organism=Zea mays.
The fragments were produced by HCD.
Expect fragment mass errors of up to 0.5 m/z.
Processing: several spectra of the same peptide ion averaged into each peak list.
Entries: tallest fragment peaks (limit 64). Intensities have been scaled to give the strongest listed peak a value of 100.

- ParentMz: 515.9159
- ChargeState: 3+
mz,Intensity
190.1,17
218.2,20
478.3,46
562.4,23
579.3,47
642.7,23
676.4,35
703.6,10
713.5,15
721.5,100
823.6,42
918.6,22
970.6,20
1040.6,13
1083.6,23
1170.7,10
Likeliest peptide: DFLSNFTGPHGEPK
Probability: 90%
Competing matches: nothing close
Modified residues: none | Chemical formula: C70H100N18O22 | Theoretical neutral mass: 1544.7260 Da | Share of listed intensity explained: 36% | Order not shown by the fragments: D1-F2, N5-T7, G8-K14
Peaks accounted for:
y7 721.5
y10 1083.6
y11 1170.7
y12^2+ 642.7
y7-18 703.6